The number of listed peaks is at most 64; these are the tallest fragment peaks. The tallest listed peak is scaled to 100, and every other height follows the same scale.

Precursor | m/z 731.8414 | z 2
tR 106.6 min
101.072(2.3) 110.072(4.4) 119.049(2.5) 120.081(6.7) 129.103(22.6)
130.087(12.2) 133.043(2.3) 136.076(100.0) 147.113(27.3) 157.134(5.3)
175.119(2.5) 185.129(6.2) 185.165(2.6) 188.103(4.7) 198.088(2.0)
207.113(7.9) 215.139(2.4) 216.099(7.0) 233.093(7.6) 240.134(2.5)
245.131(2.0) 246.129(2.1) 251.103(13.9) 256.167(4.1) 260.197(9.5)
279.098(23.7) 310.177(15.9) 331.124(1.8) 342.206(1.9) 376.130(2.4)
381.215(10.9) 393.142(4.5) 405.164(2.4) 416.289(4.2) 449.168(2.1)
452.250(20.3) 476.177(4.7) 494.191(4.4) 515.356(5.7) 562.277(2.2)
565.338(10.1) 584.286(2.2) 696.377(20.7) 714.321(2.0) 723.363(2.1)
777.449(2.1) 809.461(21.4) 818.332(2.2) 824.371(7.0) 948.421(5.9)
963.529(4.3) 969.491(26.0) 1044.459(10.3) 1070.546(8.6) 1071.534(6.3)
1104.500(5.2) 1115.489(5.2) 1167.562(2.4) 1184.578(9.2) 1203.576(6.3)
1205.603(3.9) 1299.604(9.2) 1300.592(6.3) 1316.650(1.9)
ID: YDNTC(cam)LMIAAYK (confidence 0.99)
Theoretical neutral mass: 1461.6632 Da; Bond coverage: 11 of 11; Measured neutral mass: 1461.668 Da
Labelled peaks: 147.113 (y1), 310.177 (y2), 381.215 (y3), 452.250 (y4), 565.338 (y5), 696.377 (y6), 809.461 (y7), 969.491 (y8), 1070.546 (y9), 1184.578 (y10), 1299.604 (y11), 279.098 (b2), 393.142 (b3), 494.191 (b4), 129.103 (y1-18), 130.087 (y1-17), 1167.562 (y10-17), 584.286 (y10-17^2), 476.177 (b4-18), 251.103 (a2), 157.134 (internal IA-28), 185.129 (internal IA), 188.103 (internal NT-28), 198.088 (internal NT-18), 216.099 (internal NT), 245.131 (internal LM), 256.167 (internal IAA), 331.124 (internal DNT), 376.130 (internal NTC(cam)), 405.164 (internal C(cam)LM), 133.043 (imm C(cam)), 136.076 (imm Y)

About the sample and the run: Sample origin: Homo sapiens. Sample details: material: cell line. The protease used was trypsin. Fragmentation mode: HCD.